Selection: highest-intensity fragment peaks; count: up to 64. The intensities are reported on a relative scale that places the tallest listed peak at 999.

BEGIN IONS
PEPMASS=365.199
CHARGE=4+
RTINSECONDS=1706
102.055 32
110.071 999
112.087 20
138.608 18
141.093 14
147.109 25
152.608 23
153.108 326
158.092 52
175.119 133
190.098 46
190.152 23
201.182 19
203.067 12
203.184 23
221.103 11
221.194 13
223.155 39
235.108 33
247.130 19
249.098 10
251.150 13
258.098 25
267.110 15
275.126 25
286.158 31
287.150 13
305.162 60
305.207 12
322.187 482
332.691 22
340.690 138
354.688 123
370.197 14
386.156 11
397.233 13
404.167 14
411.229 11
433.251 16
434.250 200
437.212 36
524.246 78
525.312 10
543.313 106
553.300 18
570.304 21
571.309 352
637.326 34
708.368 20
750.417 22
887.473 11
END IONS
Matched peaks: 175.119 (y1 +R), 322.187 (y2 +F), 437.212 (y3 +D), 524.246 (y4 +S), 637.326 (y5 +L), 750.417 (y6 +I), 887.473 (y7 +H), 434.250 (b1 +[+304.2054]-E), 571.309 (b2 +H), 286.158 (b2^2), 708.368 (b3 +H), 354.688 (b3^2), 411.229 (b4^2 +I), 158.092 (y1-NH3), 305.162 (y2-NH3), 553.300 (b2-H2O), 543.313 (a2), 203.067 (int. SD), 223.155 (int. HI-CO), 247.130 (int. HH-CO), 251.150 (int. HI), 275.126 (int. HH), 102.055 (imm E), 110.071 (imm H), 112.087 (imm R-NH3)
Call: [+304.2054]-EHHILSDFR
Probability correct: 99%
Molecular formula: C58[13C]7H100N19[15N]O18
Calculated mass: 1456.7730 Da
Intensity explained: 76%
Precursor neutral mass: 1456.767 Da
Order not fixed by the main ion series: none

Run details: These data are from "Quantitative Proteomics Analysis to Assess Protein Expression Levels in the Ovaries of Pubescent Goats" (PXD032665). The sample was taken from Capra hircus. The sample: strain: Anhui white goat; material: ovary; itraq mix: prepubertal and pubertal ovaries. Cleavage enzyme: trypsin. The instrument in this experiment was Q Exactive HF.